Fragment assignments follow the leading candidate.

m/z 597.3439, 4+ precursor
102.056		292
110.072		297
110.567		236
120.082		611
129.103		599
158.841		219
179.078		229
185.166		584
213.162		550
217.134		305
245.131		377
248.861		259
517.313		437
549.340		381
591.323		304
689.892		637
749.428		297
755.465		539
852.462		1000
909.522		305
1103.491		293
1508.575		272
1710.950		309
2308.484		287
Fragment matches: 517.313: y5; 689.892: y12++; 852.462: y15++ +PNN; 213.162: b2 +LV; 185.166: a2; 102.056: immonium E; 120.082: immonium F
Ranking:
* LVIPFLPNNPPRWPEVTAAVR (60%)

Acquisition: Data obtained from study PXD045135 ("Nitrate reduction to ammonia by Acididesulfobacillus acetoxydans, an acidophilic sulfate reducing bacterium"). The sample was prepared from Acididesulfobacillus acetoxydans. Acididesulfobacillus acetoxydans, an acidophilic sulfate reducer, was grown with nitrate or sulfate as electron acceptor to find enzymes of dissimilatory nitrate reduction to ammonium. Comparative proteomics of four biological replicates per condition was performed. Conditions of this sample: strain: DSM 29876; material: cells; medium: anoxic basal medium with glycerol and yeast extract; time: mid-exponential phase; treatment: sulfate as electron acceptor (20 mM sulfate). The peptides come from proteins digested with trypsin. Setup: Orbitrap Exploris 480, HCD.